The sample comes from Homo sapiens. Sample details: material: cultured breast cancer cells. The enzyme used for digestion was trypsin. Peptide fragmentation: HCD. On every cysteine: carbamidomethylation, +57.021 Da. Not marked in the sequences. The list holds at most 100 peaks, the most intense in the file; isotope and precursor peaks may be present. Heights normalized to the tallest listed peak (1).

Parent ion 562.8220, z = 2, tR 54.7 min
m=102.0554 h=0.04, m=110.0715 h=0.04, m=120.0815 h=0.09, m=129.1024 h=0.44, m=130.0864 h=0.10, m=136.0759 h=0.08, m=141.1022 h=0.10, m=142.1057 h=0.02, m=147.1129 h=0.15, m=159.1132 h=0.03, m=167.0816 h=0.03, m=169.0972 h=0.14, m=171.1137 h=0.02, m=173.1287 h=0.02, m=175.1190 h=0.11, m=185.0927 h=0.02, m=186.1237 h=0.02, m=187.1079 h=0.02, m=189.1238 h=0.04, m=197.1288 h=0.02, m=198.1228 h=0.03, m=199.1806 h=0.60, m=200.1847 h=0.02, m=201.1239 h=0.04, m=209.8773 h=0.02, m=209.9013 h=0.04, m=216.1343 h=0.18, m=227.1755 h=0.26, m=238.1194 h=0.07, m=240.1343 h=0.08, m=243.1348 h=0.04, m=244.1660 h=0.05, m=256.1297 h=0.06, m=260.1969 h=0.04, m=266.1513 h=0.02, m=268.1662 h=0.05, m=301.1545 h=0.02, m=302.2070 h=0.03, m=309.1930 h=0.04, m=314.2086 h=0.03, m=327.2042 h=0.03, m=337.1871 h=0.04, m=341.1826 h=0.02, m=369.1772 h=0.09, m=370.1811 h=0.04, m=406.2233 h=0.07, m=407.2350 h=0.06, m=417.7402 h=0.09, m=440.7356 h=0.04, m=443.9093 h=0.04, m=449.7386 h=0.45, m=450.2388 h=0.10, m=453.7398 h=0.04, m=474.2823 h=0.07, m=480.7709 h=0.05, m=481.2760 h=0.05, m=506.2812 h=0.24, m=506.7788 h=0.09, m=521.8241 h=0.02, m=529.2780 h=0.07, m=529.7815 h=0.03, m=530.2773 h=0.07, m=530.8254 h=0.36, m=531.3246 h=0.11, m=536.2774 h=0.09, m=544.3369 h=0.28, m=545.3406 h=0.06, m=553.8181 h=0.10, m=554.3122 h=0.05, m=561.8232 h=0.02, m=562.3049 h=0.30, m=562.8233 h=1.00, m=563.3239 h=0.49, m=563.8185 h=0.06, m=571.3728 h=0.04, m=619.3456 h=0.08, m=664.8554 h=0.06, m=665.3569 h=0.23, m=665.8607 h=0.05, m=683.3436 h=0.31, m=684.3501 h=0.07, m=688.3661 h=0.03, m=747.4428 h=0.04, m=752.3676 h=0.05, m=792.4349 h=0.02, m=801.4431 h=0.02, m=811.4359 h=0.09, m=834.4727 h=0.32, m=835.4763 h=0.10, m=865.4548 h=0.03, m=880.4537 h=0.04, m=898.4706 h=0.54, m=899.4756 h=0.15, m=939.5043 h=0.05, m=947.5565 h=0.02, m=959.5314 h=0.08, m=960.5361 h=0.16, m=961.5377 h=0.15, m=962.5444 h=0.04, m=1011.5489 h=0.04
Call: LLSKFEM(+15.99)IK [99%]
PTMs: oxidation on M7
Formula: C52H89N11O14S
Explained intensity: 68%
Neutral mass: 1123.629 Da
Residues whose order the peaks leave open: none
Annotation:
- 102.0554: imm(E)
- 120.0815: imm(F)
- 129.1024: y1-H2O
- 130.0864: y1-NH3
- 147.1129: y1
- 173.1287: internal-LS-CO
- 198.1228: internal-SK-H2O
- 199.1806: a2
- 200.1847: a2 iso1
- 201.1239: internal-LS
- 216.1343: internal-SK
- 227.1755: b2
- 260.1969: y2
- 314.2086: b3
- 406.2233: y6++
- 407.2350: y3
- 417.7402: y7-CH4SO++
- 440.7356: y7-H2O++
- 449.7386: y7++
- 450.2388: y7++ iso1
- 474.2823: y8-CH4SO++
- 506.2812: y8++
- 506.7788: y8++ iso1
- 530.8254: parent-CH4SO++
- 531.3246: parent-CH4SO++ iso1
- 536.2774: y4
- 553.8181: parent-H2O++
- 554.3122: parent-NH3++
- 562.8233: parent++
- 563.3239: parent++ iso1
- 619.3456: y5-CH4SO
- 683.3436: y5
- 684.3501: y5 iso1
- 747.4428: y6-CH4SO
- 811.4359: y6
- 834.4727: y7-CH4SO
- 835.4763: y7-CH4SO iso1
- 865.4548: b7
- 880.4537: y7-H2O
- 898.4706: y7
- 899.4756: y7 iso1
- 947.5565: y8-CH4SO
- 1011.5489: y8